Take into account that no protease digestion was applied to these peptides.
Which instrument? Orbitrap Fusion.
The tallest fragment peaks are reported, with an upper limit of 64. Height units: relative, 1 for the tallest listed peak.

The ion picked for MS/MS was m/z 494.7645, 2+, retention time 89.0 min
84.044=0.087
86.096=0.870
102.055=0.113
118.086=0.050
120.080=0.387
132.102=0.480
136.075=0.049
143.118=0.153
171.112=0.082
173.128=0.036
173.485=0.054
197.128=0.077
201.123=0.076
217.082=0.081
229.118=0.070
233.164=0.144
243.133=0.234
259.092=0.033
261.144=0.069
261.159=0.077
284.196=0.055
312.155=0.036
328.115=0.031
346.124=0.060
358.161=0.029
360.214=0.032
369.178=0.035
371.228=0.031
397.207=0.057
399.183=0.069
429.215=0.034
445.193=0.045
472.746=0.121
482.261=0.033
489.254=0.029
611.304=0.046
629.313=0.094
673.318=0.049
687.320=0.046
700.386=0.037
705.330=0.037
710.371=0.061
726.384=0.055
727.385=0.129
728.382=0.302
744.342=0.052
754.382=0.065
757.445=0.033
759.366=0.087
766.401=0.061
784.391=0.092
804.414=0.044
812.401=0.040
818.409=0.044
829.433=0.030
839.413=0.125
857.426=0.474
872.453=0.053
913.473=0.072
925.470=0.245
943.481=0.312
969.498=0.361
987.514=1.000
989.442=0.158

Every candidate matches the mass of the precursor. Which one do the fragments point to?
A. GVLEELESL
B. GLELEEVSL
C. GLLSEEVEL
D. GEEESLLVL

Option C, GLLSEEVEL.

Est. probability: 99%
Fragment ions:
84.04	immonium E-H2O
86.10	immonium L/I
102.06	immonium E
132.10	y1
143.12	a2
171.11	b2
173.13	internal-LS-CO
201.12	internal-LS
217.08	internal-SE
229.12	internal-EV
243.13	y2-H2O
259.09	internal-EE
261.14	y2
284.20	b3
328.12	internal-SEE-H2O
346.12	internal-SEE
358.16	internal-EEV
360.21	y3
371.23	b4
445.19	internal-SEEV
482.26	b5-H2O
489.25	y4
611.30	b6-H2O
629.31	b6
687.32	y6-H2O
700.39	a7
705.33	y6
710.37	b7-H2O
728.38	b7
818.41	y7
829.43	a8
839.41	b8-H2O
857.43	b8